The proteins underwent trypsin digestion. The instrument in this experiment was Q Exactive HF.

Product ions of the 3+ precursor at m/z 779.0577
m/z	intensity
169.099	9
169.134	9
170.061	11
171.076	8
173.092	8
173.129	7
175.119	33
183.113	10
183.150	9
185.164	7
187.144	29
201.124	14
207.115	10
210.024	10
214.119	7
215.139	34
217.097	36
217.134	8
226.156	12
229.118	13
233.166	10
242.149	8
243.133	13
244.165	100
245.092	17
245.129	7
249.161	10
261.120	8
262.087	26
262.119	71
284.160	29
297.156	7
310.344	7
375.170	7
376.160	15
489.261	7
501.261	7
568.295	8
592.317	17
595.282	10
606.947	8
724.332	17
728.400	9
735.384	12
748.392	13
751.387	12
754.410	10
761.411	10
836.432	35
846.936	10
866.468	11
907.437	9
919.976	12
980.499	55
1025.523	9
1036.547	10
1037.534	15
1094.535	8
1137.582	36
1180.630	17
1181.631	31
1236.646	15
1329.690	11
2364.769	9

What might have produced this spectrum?
FNNPFVDHQVTSIMLNSFPK (confidence 99%)

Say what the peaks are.
ion	m/z
y2-H2O	226.156
y2	244.165
b2-NH3	245.092
b2	262.119
b3	376.160
y5	592.317
y13(2+)	751.387
y7	836.432
y17(2+)	980.499
y9	1036.547
y18(2+)	1037.534
y19(2+)	1094.535
y10	1137.582
y11	1236.646

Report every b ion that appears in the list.
b2 and b3.

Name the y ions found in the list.
y2, y5, y7, y9, y10, y11, y13, y17, y18 and y19.